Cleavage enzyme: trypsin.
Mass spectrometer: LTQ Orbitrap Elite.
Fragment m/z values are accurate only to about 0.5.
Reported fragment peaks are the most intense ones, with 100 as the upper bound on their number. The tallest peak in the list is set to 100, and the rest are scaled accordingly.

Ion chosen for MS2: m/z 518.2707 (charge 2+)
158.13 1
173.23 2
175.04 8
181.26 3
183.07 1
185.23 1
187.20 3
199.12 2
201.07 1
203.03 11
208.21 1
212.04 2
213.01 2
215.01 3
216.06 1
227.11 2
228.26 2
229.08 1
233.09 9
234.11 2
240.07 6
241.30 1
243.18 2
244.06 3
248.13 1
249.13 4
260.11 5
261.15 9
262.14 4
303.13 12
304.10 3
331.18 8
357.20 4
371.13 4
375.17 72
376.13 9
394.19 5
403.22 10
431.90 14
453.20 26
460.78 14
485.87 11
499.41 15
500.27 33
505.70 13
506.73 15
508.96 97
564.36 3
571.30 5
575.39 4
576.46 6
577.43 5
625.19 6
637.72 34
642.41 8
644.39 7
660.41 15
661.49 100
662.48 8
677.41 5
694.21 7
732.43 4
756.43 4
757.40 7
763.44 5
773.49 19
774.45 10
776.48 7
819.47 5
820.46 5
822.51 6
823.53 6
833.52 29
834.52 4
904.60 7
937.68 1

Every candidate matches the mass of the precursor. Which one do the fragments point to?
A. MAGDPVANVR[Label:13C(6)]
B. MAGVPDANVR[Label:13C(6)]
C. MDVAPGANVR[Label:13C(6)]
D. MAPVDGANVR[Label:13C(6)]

A. b and y ions matched: 15 for A, 12 for B, 8 for C and 11 for D.

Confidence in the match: 0.99
Annotation:
* 661.49 = y6
* 508.96 = p-H2O 2+
* 375.17 = b4
* 833.52 = y8
* 203.03 = b2
* 376.13 = b4 13C
* 175.04 = a2
* 331.18 = y6 2+
* 642.41 = b7
* 662.48 = y6 13C
* 776.48 = y7
* 644.39 = y6-NH3
* 904.60 = y9
* 260.11 = b3
* 571.30 = b6
* 394.19 = y3
* 357.20 = b4-H2O
* 756.43 = b8
* 834.52 = y8 13C
* 564.36 = y5
* 181.26 = y1